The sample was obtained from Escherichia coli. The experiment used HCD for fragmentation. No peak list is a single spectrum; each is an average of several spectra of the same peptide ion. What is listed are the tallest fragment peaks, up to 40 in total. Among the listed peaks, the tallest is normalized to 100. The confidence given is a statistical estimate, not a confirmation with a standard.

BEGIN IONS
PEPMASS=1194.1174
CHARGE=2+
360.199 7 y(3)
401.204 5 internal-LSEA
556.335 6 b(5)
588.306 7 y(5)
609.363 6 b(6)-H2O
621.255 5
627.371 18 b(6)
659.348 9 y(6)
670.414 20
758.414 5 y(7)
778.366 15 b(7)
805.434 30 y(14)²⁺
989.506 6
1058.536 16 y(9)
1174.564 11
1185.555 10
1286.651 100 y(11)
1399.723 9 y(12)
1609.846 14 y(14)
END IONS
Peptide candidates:
1) LLLSEAC(+47.98)PLILDYHVALDNAR | 0.99
Mods: trioxidation on C7
Elemental formula: C105H171N27O34S
Matched intensity: 83%
Bond coverage: 10 of 20
Organism: Escherichia coli